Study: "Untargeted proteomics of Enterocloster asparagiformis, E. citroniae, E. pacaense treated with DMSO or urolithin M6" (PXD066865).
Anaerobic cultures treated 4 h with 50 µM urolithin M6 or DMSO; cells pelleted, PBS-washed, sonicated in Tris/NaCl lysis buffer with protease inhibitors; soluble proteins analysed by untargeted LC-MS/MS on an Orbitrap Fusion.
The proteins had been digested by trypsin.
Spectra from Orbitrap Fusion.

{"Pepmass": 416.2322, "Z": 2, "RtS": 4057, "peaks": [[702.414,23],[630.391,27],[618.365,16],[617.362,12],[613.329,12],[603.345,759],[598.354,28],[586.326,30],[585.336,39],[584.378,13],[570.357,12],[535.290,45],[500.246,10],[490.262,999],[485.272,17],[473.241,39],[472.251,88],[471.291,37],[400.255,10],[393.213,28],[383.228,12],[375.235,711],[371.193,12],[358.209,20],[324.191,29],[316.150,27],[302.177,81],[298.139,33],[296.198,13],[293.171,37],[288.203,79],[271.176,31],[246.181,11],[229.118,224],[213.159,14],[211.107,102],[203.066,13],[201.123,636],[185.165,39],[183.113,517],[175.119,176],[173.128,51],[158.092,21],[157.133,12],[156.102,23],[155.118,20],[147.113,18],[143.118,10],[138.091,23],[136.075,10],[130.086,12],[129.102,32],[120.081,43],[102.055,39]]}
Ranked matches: {"EVLDSLR": "99%"}
Calculated monoisotopic mass: 830.4498 Da
Precursor error: +0.1 ppm
Share of listed intensity explained: 78%
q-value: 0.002
Measured neutral mass: 830.450 Da
Explained peaks: 102.055: a1+, 158.092: y1-NH3+, 175.119: y1+, 185.165: internal-VL-CO, 201.123: a2+, 203.066: internal-DS, 211.107: b2-H2O+, 213.159: internal-VL, 229.118: b2+, 271.176: y2-NH3+, 288.203: y2+, 293.171: y5-H2O++, 298.139: internal-LDS-H2O, 302.177: y5++, 316.150: internal-LDS, 324.191: b3-H2O+, 358.209: y3-NH3+, 375.235: y3+, 472.251: y4-H2O+, 490.262: y4+, 585.336: y5-H2O+, 603.345: y5+, 702.414: y6+